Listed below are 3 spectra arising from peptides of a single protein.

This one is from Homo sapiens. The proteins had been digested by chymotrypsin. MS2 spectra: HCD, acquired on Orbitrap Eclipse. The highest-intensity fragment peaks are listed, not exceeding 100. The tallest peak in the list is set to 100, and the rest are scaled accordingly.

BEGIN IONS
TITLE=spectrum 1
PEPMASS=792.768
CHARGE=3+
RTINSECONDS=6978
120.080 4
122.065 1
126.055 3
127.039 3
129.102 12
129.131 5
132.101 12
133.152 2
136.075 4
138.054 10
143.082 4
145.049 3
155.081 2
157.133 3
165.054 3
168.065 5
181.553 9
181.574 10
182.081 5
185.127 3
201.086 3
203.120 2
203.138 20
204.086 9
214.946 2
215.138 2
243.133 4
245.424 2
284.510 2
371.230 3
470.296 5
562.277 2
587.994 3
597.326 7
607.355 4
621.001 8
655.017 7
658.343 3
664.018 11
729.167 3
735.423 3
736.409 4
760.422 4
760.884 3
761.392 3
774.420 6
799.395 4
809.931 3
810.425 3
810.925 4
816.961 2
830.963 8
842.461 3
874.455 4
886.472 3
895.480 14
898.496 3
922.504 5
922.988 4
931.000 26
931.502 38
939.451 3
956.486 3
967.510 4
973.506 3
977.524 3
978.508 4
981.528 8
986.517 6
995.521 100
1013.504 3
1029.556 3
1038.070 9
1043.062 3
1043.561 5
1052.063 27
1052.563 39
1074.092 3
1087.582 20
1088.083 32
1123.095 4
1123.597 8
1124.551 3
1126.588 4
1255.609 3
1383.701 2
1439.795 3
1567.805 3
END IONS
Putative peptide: IEKVHQLETQNRALEAELAAL
Confidence: firm, 99%
Close rivals: none
Peak identities: b17++ (995.52), b18++ 13C (1052.56), b16++ 13C (931.50), b19++ 13C (1088.08), b18++ (1052.06), b16++ (931.00), b19++ (1087.58), y2 (203.14), b15++ (895.48), y1 (132.10), b14++ (830.96), y20-NH3++ (1123.60), b13++ (774.42), b17-H2O++ (986.52), b18-NH3++ (1043.56), b4 (470.30), b5 (607.36), b2 (243.13), b20++ (1123.10), int AA (143.08), b18-H2O++ (1043.06), b3 (371.23), int EA (201.09), b6 (735.42), b15-H2O++ (886.47), y2-H2O (185.13), a2 (215.14)

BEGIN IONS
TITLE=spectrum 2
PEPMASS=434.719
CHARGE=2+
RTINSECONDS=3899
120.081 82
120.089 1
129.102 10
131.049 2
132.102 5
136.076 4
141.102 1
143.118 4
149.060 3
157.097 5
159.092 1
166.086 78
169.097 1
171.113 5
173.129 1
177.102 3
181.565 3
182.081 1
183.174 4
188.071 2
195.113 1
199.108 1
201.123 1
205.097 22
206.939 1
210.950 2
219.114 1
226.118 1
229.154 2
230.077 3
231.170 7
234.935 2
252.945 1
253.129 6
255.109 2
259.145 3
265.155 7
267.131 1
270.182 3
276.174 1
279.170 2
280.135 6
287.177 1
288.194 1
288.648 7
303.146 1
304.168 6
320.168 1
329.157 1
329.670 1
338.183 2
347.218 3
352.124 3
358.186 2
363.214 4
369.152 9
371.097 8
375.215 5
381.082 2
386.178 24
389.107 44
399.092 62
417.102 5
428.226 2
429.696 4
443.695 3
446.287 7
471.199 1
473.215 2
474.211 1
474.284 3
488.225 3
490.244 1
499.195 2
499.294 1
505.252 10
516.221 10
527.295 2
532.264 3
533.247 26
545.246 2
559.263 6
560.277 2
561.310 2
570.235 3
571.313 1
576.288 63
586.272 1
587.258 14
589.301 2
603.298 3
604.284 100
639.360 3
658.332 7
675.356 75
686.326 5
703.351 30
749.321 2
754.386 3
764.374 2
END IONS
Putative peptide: NDRFAVF
Confidence: firm, 99%
Close rivals: none
Peak identities: b5 (604.28), imm F (120.08), y1 (166.09), a6 (675.36), a5 (576.29), b6 (703.35), b4 (533.25), b3 (386.18), b5-NH3 (587.26), a4 (505.25), b4-NH3 (516.22), b3-NH3 (369.15), y2 (265.16), int RFA (375.22), int AV (171.11), b6-NH3 (686.33), int AV-CO (143.12), y5 (639.36), y6 (754.39), b2 (230.08), int RFAV (474.28), a3 (358.19), b5-H2O (586.27), int DRFA (490.24), int FA (219.11)

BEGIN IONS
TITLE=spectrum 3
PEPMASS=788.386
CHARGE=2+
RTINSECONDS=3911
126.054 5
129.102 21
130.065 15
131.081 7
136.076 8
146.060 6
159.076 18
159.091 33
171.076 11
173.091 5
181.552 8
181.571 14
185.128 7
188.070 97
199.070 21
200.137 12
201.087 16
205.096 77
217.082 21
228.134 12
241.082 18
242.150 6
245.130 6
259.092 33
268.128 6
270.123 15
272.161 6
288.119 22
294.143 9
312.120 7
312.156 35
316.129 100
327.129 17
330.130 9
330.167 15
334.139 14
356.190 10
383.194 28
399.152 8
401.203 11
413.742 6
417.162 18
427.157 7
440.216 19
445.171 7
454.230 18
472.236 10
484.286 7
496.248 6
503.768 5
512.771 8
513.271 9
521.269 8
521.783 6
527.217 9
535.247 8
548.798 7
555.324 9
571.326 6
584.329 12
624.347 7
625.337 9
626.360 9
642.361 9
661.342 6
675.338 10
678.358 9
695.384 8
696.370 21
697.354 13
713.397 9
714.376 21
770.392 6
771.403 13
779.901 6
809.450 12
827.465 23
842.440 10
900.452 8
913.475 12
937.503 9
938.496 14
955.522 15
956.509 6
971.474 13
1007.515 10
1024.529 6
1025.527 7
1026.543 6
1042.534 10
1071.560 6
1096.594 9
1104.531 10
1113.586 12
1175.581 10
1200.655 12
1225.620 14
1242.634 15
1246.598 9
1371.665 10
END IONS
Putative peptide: ESLAAKNLQSAEEW
Confidence: firm, 99%
Close rivals: none
Peak identities: y2-H2O (316.13), y1 (205.10), b3-H2O (312.16), imm W (159.09), int EE (259.09), b4-H2O (383.19), b8 (827.47), int SAE (288.12), b2-H2O (199.07), b7-H2O (696.37), b2 (217.08), b7 (714.38), int EE-H2O (241.08), b5-H2O (454.23), int SA (159.08), int SAEE (417.16), int AE (201.09), b9 (955.52), b3 (330.17), b12 (1242.63), b9-NH3 (938.50), y2 (334.14), b12-NH3 (1225.62), b7-NH3 (697.35), b8-H2O (809.45), int NL (228.13), b11 (1113.59), int AK (200.14), b4 (401.20), y10 (1175.58), b13 (1371.67), b10 (1042.53), b5 (472.24), int NLQ (356.19), y9 (1104.53), y11 (1246.60), b9-H2O (937.50), int AEE (330.13), b10-NH3++ (513.27), b10-H2O++ (512.77), int KNLQ (484.29), b10-NH3 (1025.53), int LA (185.13), y3-H2O (445.17), int AEE-H2O (312.12), int SA-CO (131.08), int SLA (272.16), b10-H2O (1024.53), int LQ (242.15), b10++ (521.78), int AE-CO (173.09)

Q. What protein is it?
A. Alpha-internexin (INA, Q16352).

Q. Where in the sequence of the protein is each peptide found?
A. NDRFAVF (102-108), IEKVHQLETQNRALEAELAAL (109-129), ESLAAKNLQSAEEW (273-286).

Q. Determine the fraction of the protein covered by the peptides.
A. Of the 499 residues in the protein, the peptides cover 42, or 8%.